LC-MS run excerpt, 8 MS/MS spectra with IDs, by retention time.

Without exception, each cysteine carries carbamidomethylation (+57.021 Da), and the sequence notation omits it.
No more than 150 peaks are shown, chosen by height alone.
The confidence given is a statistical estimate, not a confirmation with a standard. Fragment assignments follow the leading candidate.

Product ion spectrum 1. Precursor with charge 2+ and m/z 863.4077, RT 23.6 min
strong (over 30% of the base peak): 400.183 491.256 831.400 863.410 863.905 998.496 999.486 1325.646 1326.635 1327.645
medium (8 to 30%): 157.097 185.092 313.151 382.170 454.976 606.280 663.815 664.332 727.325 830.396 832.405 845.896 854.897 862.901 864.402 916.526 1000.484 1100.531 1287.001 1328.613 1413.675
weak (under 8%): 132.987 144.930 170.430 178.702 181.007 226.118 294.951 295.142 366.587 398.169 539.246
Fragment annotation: 999.49 -> y9, 1326.64 -> y12, 1327.65 -> y12 13C, 863.41 -> precursor 2+, 400.18 -> b4, 831.40 -> y7, 863.91 -> precursor 2+ 13C, 491.26 -> y4, 1413.68 -> y13, 1000.48 -> y9 13C, 727.33 -> b7, 313.15 -> b3, 663.82 -> y12 2+, 854.90 -> precursor-NH3 2+, 1100.53 -> y10, 606.28 -> y5, 157.10 -> a2, 864.40 -> precursor 2+ 13C2, 185.09 -> b2, 832.41 -> y7 13C, 382.17 -> b4-H2O, 295.14 -> b3-H2O, 539.25 -> int(PQSPE), 226.12 -> int(PQ)
Sequence: SPQSPETPAPQN[Deamidated]QTSR
P(correct): 0.90
Cleavages seen: 8 of 15

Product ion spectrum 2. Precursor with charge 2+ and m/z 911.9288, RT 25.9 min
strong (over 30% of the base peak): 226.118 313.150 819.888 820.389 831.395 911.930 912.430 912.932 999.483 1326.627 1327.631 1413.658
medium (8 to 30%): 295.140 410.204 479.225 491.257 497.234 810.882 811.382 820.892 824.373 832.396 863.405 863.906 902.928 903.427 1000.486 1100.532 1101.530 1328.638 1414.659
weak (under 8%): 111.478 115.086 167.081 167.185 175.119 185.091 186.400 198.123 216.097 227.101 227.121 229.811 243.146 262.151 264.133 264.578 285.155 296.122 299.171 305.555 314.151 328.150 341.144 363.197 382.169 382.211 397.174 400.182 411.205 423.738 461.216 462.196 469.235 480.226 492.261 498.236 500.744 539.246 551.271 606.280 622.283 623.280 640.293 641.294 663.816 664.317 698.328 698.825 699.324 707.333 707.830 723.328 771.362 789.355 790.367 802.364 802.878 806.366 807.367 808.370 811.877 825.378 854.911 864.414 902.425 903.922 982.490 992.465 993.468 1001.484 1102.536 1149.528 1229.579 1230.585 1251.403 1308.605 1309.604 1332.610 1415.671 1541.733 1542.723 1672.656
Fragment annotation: 911.93 -> precursor 2+, 912.43 -> precursor 2+ 13C, 819.89 -> y15 2+, 1326.63 -> y12, 820.39 -> y15 2+ 13C, 999.48 -> y9, 1327.63 -> y12 13C, 912.93 -> precursor 2+ 13C2, 313.15 -> int(SPQ), 226.12 -> int(PQ), 831.40 -> y7, 1413.66 -> y13, 820.89 -> y15 2+ 13C2, 1000.49 -> y9 13C, 1414.66 -> y13 13C, 1100.53 -> y10, 497.23 -> b5, 491.26 -> y4, 811.38 -> y15-NH3 2+, 903.43 -> precursor-H2O 2+ 13C, 295.14 -> int(SPQ-H2O), 1328.64 -> y12 13C2, 810.88 -> y15-H2O 2+, 902.93 -> precursor-H2O 2+, 863.41 -> y16 2+, 479.23 -> b5-H2O, 832.40 -> y7 13C, 410.20 -> b4, 824.37 -> b8, 863.91 -> y16 2+ 13C, 1101.53 -> y10 13C, 707.83 -> y13 2+ 13C, 1001.48 -> y9 13C2, 707.33 -> y13 2+, 663.82 -> y12 2+, 1229.58 -> y11, 640.29 -> int(PQSPET), 185.09 -> b2, 903.92 -> precursor-H2O 2+ 13C2, 811.88 -> y15-NH3 2+ 13C, 992.47 -> b10, 806.37 -> b8-H2O, 539.25 -> int(PQSPE), 723.33 -> b7, 314.15 -> int(SPQ) 13C, 698.33 -> y13-H2O 2+, 400.18 -> int(SPQS), 1415.67 -> y13 13C2, 664.32 -> y12 2+ 13C, 498.24 -> b5 13C, 328.15 -> int(PET), 198.12 -> int(PQ-CO), 993.47 -> b10 13C, 492.26 -> y4 13C, 606.28 -> y5, 480.23 -> b5-H2O 13C, 807.37 -> b8-H2O 13C, 167.08 -> b2-H2O, 363.20 -> y3, 902.43 -> y8, 1308.61 -> y12-H2O, 1332.61 -> b13, 262.15 -> y2, 1309.60 -> y12-H2O 13C, 825.38 -> b8 13C, 1230.59 -> y11 13C, 699.32 -> y13-H2O 2+ 13C2, 808.37 -> b8-H2O 13C2, 771.36 -> y14 2+, 411.21 -> b4 13C, 1102.54 -> y10 13C2, 864.41 -> y16 2+ 13C2, 698.83 -> y13-H2O 2+ 13C, 264.13 -> b3-H2O, 341.14 -> int(PQN[Deamidated]), 227.12 -> int(PQ) 13C, 175.12 -> y1, 216.10 -> int(QS), 641.29 -> int(PQSPET) 13C, 227.10 -> int(PE)
Sequence: PSPQSPETPAPQN[Deamidated]QTSR
P(correct): 0.98
Cleavages seen: 15 of 16

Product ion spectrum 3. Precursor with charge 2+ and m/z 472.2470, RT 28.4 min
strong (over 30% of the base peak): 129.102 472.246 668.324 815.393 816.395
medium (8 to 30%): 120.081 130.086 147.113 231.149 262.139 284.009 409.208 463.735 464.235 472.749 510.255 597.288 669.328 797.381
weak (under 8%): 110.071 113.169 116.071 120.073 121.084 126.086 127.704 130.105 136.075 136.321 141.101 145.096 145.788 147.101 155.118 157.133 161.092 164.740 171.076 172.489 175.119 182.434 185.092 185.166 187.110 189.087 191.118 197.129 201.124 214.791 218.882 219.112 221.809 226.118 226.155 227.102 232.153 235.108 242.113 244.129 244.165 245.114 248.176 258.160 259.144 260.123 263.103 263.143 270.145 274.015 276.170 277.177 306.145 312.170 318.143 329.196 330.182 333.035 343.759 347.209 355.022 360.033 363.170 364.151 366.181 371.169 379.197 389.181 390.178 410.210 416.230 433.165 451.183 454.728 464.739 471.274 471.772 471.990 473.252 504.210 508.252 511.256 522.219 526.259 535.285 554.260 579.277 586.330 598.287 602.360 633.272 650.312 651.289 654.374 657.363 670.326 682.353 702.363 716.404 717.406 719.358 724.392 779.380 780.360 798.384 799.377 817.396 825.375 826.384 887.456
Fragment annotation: 129.10 -> y1-H2O, 815.39 -> y7, 668.32 -> y6, 472.25 -> precursor 2+, 816.40 -> y7 13C, 463.74 -> precursor-NH3 2+, 669.33 -> y6 13C, 262.14 -> y2, 147.11 -> y1, 409.21 -> y3, 472.75 -> precursor 2+ 13C, 597.29 -> y5, 120.08 -> imm F, 797.38 -> b7, 130.09 -> y1-NH3, 464.24 -> precursor-NH3 2+ 13C, 510.26 -> y4, 598.29 -> y5 13C, 259.14 -> b2-NH3, 817.40 -> y7 13C2, 258.16 -> b2-H2O, 670.33 -> y6 13C2, 798.38 -> b7 13C, 276.17 -> b2, 473.25 -> precursor 2+ 13C2, 130.11 -> y1-H2O 13C, 650.31 -> y6-H2O, 242.11 -> int(AST-H2O), 244.13 -> y2-H2O, 364.15 -> int(TFD), 464.74 -> precursor-NH3 2+ 13C2, 219.11 -> int(FA), 682.35 -> b6, 780.36 -> b7-NH3, 330.18 -> b3-NH3, 410.21 -> y3 13C, 579.28 -> y5-H2O, 451.18 -> int(STFD), 535.29 -> b5, 191.12 -> int(FA-CO), 347.21 -> b3, 245.11 -> y2-NH3, 189.09 -> int(ST), 248.18 -> a2, 416.23 -> b4-H2O, 263.14 -> y2 13C, 511.26 -> y4 13C, 306.15 -> int(FAS), 171.08 -> int(ST-H2O), 260.12 -> int(AST), 263.10 -> int(FD), 277.18 -> b2 13C, 329.20 -> b3-H2O, 121.08 -> imm F 13C, 161.09 -> int(ST-CO), 235.11 -> int(FD-CO)
Sequence: KFASTFDK
P(correct): 0.99
Cleavages seen: 7 of 7

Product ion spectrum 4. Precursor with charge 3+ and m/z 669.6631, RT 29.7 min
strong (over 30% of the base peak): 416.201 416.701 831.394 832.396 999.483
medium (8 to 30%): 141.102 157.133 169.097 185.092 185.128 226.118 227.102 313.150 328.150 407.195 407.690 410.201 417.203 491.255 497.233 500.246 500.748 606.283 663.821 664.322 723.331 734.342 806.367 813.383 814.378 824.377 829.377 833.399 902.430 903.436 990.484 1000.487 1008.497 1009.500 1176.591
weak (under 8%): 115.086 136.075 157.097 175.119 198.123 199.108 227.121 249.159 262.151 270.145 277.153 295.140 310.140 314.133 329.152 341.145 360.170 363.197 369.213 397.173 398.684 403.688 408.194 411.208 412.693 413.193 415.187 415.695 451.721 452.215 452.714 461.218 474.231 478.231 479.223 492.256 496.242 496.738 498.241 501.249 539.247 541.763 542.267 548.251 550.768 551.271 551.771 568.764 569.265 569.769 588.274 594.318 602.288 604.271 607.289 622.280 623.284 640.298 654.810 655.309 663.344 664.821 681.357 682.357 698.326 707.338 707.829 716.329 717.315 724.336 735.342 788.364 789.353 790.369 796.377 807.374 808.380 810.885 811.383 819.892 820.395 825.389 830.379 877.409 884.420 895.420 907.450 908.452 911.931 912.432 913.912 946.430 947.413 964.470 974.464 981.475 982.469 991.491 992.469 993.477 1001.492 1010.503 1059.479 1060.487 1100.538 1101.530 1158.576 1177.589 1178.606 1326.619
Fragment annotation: 416.20 -> y7 2+, 831.39 -> y7, 999.48 -> y9, 832.40 -> y7 13C, 416.70 -> y7 2+ 13C, 500.25 -> y9 2+, 1000.49 -> y9 13C, 226.12 -> int(PQ), 606.28 -> y5, 813.38 -> y7-H2O, 491.26 -> y4, 407.20 -> y7-H2O 2+, 328.15 -> int(PET), 407.69 -> y7-NH3 2+, 734.34 -> y6, 497.23 -> int(PSPQS), 313.15 -> int(SPQ), 185.09 -> int(PS), 1008.50 -> b10, 417.20 -> y7 2+ 13C2, 990.48 -> b10-H2O, 410.20 -> int(PSPQ), 141.10 -> int(AP-CO), 169.10 -> int(AP), 227.10 -> int(PE), 902.43 -> y8, 157.13 -> a2, 185.13 -> b2, 833.40 -> y7 13C2, 663.82 -> y12 2+, 1009.50 -> b10 13C, 1176.59 -> b12, 500.75 -> y9 2+ 13C, 903.44 -> y8 13C, 664.32 -> y12 2+ 13C, 1001.49 -> y9 13C2, 681.36 -> b7, 1100.54 -> y10, 981.48 -> y9-H2O, 262.15 -> y2, 550.77 -> y10 2+, 991.49 -> b10-H2O 13C, 295.14 -> int(SPQ-H2O), 907.45 -> b9, 663.34 -> b7-H2O, 539.25 -> int(PQSPE), 735.34 -> y6 13C, 607.29 -> y5 13C, 157.10 -> int(PS-CO), 594.32 -> b6, 199.11 -> int(TP), 496.24 -> int(PETPA), 310.14 -> int(PET-H2O), 717.32 -> y6-NH3, 1177.59 -> b12 13C, 551.27 -> y10 2+ 13C, 811.38 -> y15-NH3 2+, 341.15 -> int(PQN[Deamidated]), 664.82 -> y12 2+ 13C2, 501.25 -> y9 2+ 13C2, 363.20 -> y3, 498.24 -> int(PSPQS) 13C, 492.26 -> y4 13C, 175.12 -> y1, 1326.62 -> y12, 408.19 -> y7-NH3 2+ 13C, 810.89 -> y15-H2O 2+, 654.81 -> y12-H2O 2+, 819.89 -> y15 2+, 329.15 -> int(PET) 13C, 451.72 -> y8 2+, 884.42 -> y8-H2O, 716.33 -> y6-H2O, 820.40 -> y15 2+ 13C, 551.77 -> y10 2+ 13C2, 369.21 -> b4, 682.36 -> b7 13C, 198.12 -> int(PQ-CO), 542.27 -> y10-H2O 2+ 13C, 1010.50 -> b10 13C2, 908.45 -> b9 13C, 270.15 -> int(TPA), 655.31 -> y12-H2O 2+ 13C, 707.34 -> y13 2+, 541.76 -> y10-H2O 2+, 912.43 -> y17 2+ 13C, 911.93 -> y17 2+, 411.21 -> int(PSPQ) 13C, 314.13 -> int(SPE), 698.33 -> y13-H2O 2+, 1158.58 -> b12-H2O, 227.12 -> int(PQ) 13C, 474.23 -> y4-NH3, 588.27 -> y5-H2O
Sequence: LAPSPQSPETPAPQN[Deamidated]QTSR
P(correct): 0.98
Cleavages seen: 14 of 18

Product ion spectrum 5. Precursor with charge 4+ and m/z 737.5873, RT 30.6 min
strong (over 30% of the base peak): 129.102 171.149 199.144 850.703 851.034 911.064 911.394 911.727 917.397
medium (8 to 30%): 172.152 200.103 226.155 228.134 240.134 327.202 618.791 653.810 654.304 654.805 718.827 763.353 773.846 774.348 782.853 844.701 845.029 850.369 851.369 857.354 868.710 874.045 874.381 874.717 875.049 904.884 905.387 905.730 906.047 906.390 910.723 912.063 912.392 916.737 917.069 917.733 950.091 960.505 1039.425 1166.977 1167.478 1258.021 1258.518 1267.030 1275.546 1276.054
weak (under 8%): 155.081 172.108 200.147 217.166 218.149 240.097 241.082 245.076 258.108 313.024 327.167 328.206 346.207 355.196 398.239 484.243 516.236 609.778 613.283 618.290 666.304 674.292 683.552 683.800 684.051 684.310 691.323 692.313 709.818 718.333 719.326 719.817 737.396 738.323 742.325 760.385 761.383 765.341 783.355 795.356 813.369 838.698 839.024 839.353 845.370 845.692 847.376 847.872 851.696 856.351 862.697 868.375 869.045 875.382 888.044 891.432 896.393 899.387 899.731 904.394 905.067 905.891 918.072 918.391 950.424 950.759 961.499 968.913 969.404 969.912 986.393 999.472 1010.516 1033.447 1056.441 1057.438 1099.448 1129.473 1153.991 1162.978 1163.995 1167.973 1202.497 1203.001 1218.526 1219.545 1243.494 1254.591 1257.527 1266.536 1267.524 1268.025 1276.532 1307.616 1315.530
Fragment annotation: 171.15 -> a2, 199.14 -> b2, 851.03 -> y22 3+ 13C, 917.40 -> y24 3+ 13C, 850.70 -> y22 3+, 327.20 -> b3, 917.07 -> y24 3+, 874.38 -> y23 3+, 875.05 -> y23 3+ 13C2, 874.72 -> y23 3+ 13C, 851.37 -> y22 3+ 13C2, 917.73 -> y24 3+ 13C2, 226.16 -> int(PK), 654.30 -> y12 2+, 718.83 -> y13 2+, 618.79 -> y11 2+, 200.10 -> int(QA), 1275.55 -> y22 2+, 950.09 -> y25 3+, 774.35 -> y14-NH3 2+, 172.15 -> a2 13C, 782.85 -> y14 2+, 910.72 -> b24 3+, 1276.05 -> y22 2+ 13C, 773.85 -> y14-H2O 2+, 654.81 -> y12 2+ 13C, 1267.03 -> y22-H2O 2+ 13C, 228.13 -> int(VQ), 763.35 -> y7, 904.88 -> y16 2+, 218.15 -> y2, 674.29 -> y6-H2O, 950.76 -> y25 3+ 13C2, 709.82 -> y13-H2O 2+, 1218.53 -> y21-NH3 2+, 692.31 -> y6, 783.36 -> y14 2+ 13C, 950.42 -> y25 3+ 13C, 847.38 -> y15 2+, 969.40 -> y17 2+, 875.38 -> y23 3+ 13C3, 258.11 -> int(EQ), 719.33 -> y13 2+ 13C, 172.11 -> int(QA-CO), 1162.98 -> y20 2+, 613.28 -> int(PKEEE), 1266.54 -> y22-H2O 2+, 398.24 -> b4, 245.08 -> int(ED), 1219.55 -> y11-NH3, 969.91 -> y17 2+ 13C, 918.07 -> y24 3+ 13C3, 851.70 -> y22 3+ 13C3, 847.87 -> y15 2+ 13C, 1010.52 -> b9, 1267.52 -> y22-H2O 2+ 13C2, 328.21 -> b3 13C, 683.80 -> b12-NH3 2+, 742.33 -> int(PKEEEE), 484.24 -> int(PKEE), 1268.03 -> y22-H2O 2+ 13C3, 200.15 -> b2 13C, 1307.62 -> y12, 891.43 -> y8, 609.78 -> y11-H2O 2+, 240.10 -> int(EQ-H2O), 355.20 -> int(PKE), 1254.59 -> b11
Sequence: VVQAPKEEEEDEQEASEEKASEEEKA
P(correct): 0.90
Cleavages seen: 16 of 25

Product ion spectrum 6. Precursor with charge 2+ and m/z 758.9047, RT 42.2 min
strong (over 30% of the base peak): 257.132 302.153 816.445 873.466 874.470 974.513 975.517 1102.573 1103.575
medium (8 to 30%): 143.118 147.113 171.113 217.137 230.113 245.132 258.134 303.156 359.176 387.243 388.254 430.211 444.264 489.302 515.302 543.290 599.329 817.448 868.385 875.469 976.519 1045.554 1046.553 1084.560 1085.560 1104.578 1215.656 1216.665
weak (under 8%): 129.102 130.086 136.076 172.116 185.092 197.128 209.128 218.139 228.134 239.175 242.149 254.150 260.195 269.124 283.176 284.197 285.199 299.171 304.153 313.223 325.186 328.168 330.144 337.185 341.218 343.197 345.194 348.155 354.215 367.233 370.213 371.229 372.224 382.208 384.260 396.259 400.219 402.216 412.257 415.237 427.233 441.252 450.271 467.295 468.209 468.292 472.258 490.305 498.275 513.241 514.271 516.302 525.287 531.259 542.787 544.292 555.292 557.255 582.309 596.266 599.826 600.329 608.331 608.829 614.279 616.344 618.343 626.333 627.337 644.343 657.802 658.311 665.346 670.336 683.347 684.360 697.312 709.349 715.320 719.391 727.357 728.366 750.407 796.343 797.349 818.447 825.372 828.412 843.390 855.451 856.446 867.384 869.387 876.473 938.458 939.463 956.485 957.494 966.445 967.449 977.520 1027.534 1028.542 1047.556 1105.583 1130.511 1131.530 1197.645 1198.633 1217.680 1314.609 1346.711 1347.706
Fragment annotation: 1102.57 -> y11, 302.15 -> b3, 1103.58 -> y11 13C, 873.47 -> y8, 974.51 -> y9, 874.47 -> y8 13C, 975.52 -> y9 13C, 816.45 -> y7, 489.30 -> y4, 171.11 -> b2, 1045.55 -> y10, 817.45 -> y7 13C, 1104.58 -> y11 13C2, 217.14 -> int(LM-CO), 1215.66 -> y12, 1216.67 -> y12 13C, 303.16 -> b3 13C, 1046.55 -> y10 13C, 143.12 -> a2, 1084.56 -> y11-H2O, 875.47 -> y8 13C2, 245.13 -> int(LM), 543.29 -> b6, 1085.56 -> y11-H2O 13C, 976.52 -> y9 13C2, 147.11 -> y1, 515.30 -> a6, 388.25 -> y3, 444.26 -> a5, 599.33 -> y12-H2O 2+, 387.24 -> a4, 230.11 -> int(TQ), 626.33 -> b7-H2O, 260.20 -> y2, 957.49 -> y9-NH3, 130.09 -> y1-NH3, 172.12 -> b2 13C, 1105.58 -> y11 13C3, 490.31 -> y4 13C, 599.83 -> y12-H2O 2+ 13C, 618.34 -> y5, 542.79 -> y11-H2O 2+, 472.26 -> b5, 242.15 -> int(QI), 608.83 -> y12 2+ 13C, 557.26 -> int(PTETQ), 600.33 -> y12-H2O 2+ 13C2, 415.24 -> b4, 525.29 -> b6-H2O, 683.35 -> b8-H2O, 818.45 -> y7 13C2, 644.34 -> b7, 670.34 -> int(PTETQI), 608.33 -> y12 2+, 516.30 -> a6 13C, 1027.53 -> y10-H2O, 627.34 -> b7-H2O 13C, 544.29 -> b6 13C, 371.23 -> y3-NH3, 343.20 -> int(TQI), 1047.56 -> y10 13C2, 855.45 -> y8-H2O, 1197.65 -> y12-H2O, 1198.63 -> y12-NH3, 977.52 -> y9 13C3, 719.39 -> y6, 514.27 -> y10-H2O 2+, 325.19 -> int(TQI-H2O), 129.10 -> y1-H2O, 1028.54 -> y10-H2O 13C, 616.34 -> a7, 876.47 -> y8 13C3, 218.14 -> int(LM-CO) 13C
Sequence: GLMLGATGPTETQIK
P(correct): 0.99
Cleavages seen: 13 of 14

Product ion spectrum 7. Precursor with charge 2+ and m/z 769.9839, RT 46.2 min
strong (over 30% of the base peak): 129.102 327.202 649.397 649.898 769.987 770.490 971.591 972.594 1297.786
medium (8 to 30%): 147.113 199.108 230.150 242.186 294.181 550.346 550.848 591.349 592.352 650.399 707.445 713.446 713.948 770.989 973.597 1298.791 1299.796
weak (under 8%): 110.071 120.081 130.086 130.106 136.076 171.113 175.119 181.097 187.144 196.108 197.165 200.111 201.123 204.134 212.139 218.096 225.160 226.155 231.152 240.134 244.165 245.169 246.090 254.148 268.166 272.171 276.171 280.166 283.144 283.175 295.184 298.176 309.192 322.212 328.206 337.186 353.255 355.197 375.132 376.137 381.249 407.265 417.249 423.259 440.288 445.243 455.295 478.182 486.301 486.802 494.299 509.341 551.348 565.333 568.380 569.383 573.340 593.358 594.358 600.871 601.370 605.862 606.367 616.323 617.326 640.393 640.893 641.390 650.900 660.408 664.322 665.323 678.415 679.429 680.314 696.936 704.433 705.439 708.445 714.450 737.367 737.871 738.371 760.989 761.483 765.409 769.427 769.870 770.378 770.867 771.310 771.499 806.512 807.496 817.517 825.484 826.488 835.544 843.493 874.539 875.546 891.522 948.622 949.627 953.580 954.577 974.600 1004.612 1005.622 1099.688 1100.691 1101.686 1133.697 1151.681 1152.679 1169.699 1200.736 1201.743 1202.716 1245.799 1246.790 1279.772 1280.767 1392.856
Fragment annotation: 129.10 -> y1-H2O, 971.59 -> y9, 649.40 -> y12 2+, 649.90 -> y12 2+ 13C, 972.59 -> y9 13C, 327.20 -> int(KPT), 769.99 -> precursor 2+, 770.49 -> precursor 2+ 13C, 1297.79 -> y12, 591.35 -> y5, 1298.79 -> y12 13C, 650.40 -> y12 2+ 13C2, 770.99 -> precursor 2+ 13C2, 550.35 -> y10 2+, 973.60 -> y9 13C2, 230.15 -> int(TK), 199.11 -> int(PT), 242.19 -> b2, 294.18 -> y2, 550.85 -> y10 2+ 13C, 1299.80 -> y12 13C2, 592.35 -> y5 13C, 713.45 -> y13 2+, 713.95 -> y13 2+ 13C, 147.11 -> y1, 704.43 -> y6, 328.21 -> int(KPT) 13C, 1099.69 -> y10, 171.11 -> int(GL), 120.08 -> imm F, 309.19 -> int(KPT-H2O), 130.11 -> y1-H2O 13C, 874.54 -> y8, 640.39 -> y12-H2O 2+, 1200.74 -> y11, 568.38 -> b5, 640.89 -> y12-H2O 2+ 13C, 1100.69 -> y10 13C, 381.25 -> int(PGLL), 948.62 -> b9, 130.09 -> y1-NH3, 714.45 -> y13 2+ 13C2, 268.17 -> int(PGL), 212.14 -> int(TK-H2O), 551.35 -> y10 2+ 13C2, 953.58 -> y9-H2O, 486.30 -> y9 2+, 1201.74 -> y11 13C, 705.44 -> y6 13C, 641.39 -> y12-H2O 2+ 13C2, 594.36 -> int(PTKPGL), 875.55 -> y8 13C, 1245.80 -> b12, 407.27 -> y3, 455.30 -> int(KPTK), 600.87 -> y11 2+, 445.24 -> int(PSLF), 298.18 -> int(LPS), 1279.77 -> y12-H2O, 817.52 -> y7, 650.90 -> y12 2+ 13C3, 601.37 -> y11 2+ 13C, 226.16 -> int(KP), 295.18 -> y2 13C, 949.63 -> b9 13C, 1280.77 -> y12-H2O 13C, 225.16 -> b2-NH3, 573.34 -> y5-H2O, 593.36 -> y5 13C2, 954.58 -> y9-H2O 13C, 569.38 -> b5 13C, 565.33 -> int(PGLLPS), 276.17 -> y2-H2O, 423.26 -> b4-NH3, 835.54 -> b8, 1392.86 -> b13, 494.30 -> y4, 280.17 -> int(LPS-H2O), 322.21 -> b3-NH3, 974.60 -> y9 13C3, 201.12 -> int(SL), 200.11 -> int(PT) 13C, 486.80 -> y9 2+ 13C, 181.10 -> int(PT-H2O), 1101.69 -> y10 13C2, 283.18 -> int(KPG), 231.15 -> int(TK) 13C, 440.29 -> b4, 696.94 -> b13 2+
Sequence: LKPTKPGLLPSLFK
P(correct): 0.99
Cleavages seen: 13 of 13

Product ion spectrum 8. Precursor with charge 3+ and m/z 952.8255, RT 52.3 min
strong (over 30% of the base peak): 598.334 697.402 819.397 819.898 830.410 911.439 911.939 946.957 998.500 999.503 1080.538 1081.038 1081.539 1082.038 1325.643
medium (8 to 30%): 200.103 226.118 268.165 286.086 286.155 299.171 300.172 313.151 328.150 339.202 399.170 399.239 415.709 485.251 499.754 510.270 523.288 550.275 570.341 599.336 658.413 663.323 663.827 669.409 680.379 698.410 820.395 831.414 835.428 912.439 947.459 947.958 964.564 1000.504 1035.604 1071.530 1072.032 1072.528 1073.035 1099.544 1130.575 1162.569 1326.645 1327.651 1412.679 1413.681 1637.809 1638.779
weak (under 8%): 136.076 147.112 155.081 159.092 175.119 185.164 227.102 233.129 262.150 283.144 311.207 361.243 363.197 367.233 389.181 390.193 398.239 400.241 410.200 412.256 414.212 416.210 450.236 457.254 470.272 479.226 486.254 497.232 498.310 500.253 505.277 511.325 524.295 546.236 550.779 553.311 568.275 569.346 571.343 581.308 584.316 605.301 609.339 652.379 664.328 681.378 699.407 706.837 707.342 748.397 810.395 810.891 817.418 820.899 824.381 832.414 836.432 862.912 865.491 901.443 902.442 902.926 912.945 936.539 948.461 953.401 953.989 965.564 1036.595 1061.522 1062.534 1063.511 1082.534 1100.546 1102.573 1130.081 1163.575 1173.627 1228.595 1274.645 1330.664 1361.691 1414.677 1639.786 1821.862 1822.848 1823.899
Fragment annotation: 1081.04 -> y21 2+ 13C, 1080.54 -> y21 2+, 998.50 -> y9, 1081.54 -> y21 2+ 13C2, 911.44 -> y17 2+, 697.40 -> b6, 1325.64 -> y12, 911.94 -> y17 2+ 13C, 830.41 -> y7, 999.50 -> y9 13C, 819.40 -> y15 2+, 946.96 -> y18 2+, 598.33 -> b5, 819.90 -> y15 2+ 13C, 1082.04 -> y21 2+ 13C3, 1326.65 -> y12 13C, 947.46 -> y18 2+ 13C, 415.71 -> y7 2+, 399.24 -> int(VWL), 299.17 -> b3, 1072.03 -> y21-NH3 2+, 200.10 -> b2, 912.44 -> y17 2+ 13C2, 831.41 -> y7 13C, 698.41 -> b6 13C, 947.96 -> y18 2+ 13C2, 339.20 -> int(PGLA), 286.16 -> int(VW), 1072.53 -> y21-NH3 2+ 13C, 1099.54 -> y10, 570.34 -> a5, 523.29 -> int(PGLAPS), 599.34 -> b5 13C, 1412.68 -> y13, 226.12 -> int(PQ), 485.25 -> b4, 1071.53 -> y21-H2O 2+, 268.17 -> int(PGL), 663.32 -> y12 2+, 499.75 -> y9 2+, 1327.65 -> y12 13C2, 313.15 -> int(SPQ), 300.17 -> int(WL), 820.40 -> y15 2+ 13C2, 680.38 -> b6-NH3, 1000.50 -> y9 13C2, 1035.60 -> b10, 1073.04 -> y21-NH3 2+ 13C2, 1413.68 -> y13 13C, 328.15 -> int(PET), 550.28 -> y10 2+, 669.41 -> a6, 1130.58 -> y22 2+ 13C, 964.56 -> b9, 663.83 -> y12 2+ 13C, 664.33 -> y12 2+ 13C2, 901.44 -> y8, 912.95 -> y17 2+ 13C3, 416.21 -> y7 2+ 13C, 1821.86 -> y17, 902.44 -> y8 13C, 1100.55 -> y10 13C, 902.93 -> y17-NH3 2+, 605.30 -> y5, 581.31 -> b5-NH3, 227.10 -> int(PE), 400.24 -> int(VWL) 13C, 1130.08 -> y22 2+, 410.20 -> int(PSPQ), 810.89 -> y15-NH3 2+, 550.78 -> y10 2+ 13C, 500.25 -> y9 2+ 13C, 498.31 -> int(VWLV), 948.46 -> y18 2+ 13C3, 706.84 -> y13 2+, 497.23 -> int(PSPQS), 159.09 -> imm W, 965.56 -> b9 13C, 175.12 -> y1, 363.20 -> y3, 155.08 -> int(PG), 1228.60 -> y11, 707.34 -> y13 2+ 13C, 699.41 -> b6 13C2, 832.41 -> y7 13C2, 524.30 -> int(PGLAPS) 13C, 810.40 -> y15-H2O 2+, 862.91 -> y16 2+, 414.21 -> int(QVW), 681.38 -> b6-NH3 13C, 367.23 -> int(LVPG), 571.34 -> a5 13C, 1414.68 -> y13 13C2, 820.90 -> y15 2+ 13C3, 457.25 -> a4, 486.25 -> b4 13C, 262.15 -> y2
Sequence: AQVWLVPGLAPSPQSPETPAPQNQTSR
P(correct): 0.99
Cleavages seen: 20 of 26

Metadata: The biological material was derived from Homo sapiens. Fragmented by HCD.